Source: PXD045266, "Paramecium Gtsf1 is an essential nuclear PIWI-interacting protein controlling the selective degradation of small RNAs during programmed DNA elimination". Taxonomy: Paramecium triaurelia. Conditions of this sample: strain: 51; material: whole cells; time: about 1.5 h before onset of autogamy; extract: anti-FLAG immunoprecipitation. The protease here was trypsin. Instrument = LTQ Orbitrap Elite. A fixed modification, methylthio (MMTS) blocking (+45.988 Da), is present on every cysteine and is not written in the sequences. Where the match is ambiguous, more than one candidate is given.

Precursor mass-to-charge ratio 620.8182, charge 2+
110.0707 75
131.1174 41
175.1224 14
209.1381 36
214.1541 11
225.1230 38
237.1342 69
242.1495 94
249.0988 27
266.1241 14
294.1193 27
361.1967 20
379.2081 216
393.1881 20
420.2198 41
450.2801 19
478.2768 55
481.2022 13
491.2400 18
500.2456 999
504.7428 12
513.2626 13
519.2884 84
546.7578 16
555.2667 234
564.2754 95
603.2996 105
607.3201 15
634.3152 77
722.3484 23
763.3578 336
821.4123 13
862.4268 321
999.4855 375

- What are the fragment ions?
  [(420.2198, "y4"), (519.2884, "y5"), (634.3152, "y6"), (763.3578, "y7"), (862.4268, "y8"), (999.4855, "y9"), (500.2456, "y9^2+"), (564.2754, "y10^2+"), (242.1495, "b2"), (379.2081, "b3"), (478.2768, "b4"), (607.3201, "b5"), (722.3484, "b6"), (821.4123, "b7"), (491.2400, "y9-18^2+"), (555.2667, "y10-18^2+"), (225.1230, "b2-17"), (361.1967, "b3-18"), (214.1541, "a2"), (450.2801, "a4"), (209.1381, "int. HV-28"), (237.1342, "int. HV"), (266.1241, "int. QH"), (481.2022, "int. HVED"), (110.0707, "immonium H")]

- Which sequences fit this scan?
  #1 IQHVEDVASSR (prob. 0.99)

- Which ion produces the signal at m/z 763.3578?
  That peak, m/z 763.3578, is y7: the last 7 residues (EDVASSR), charge 1+.

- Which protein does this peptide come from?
  Ribosomal protein L35A (POCTA_138.1.T0380263, A0A8S1U7C9, Paramecium octaurelia), residues 190 to 200; number of other genes with the same peptide: 2.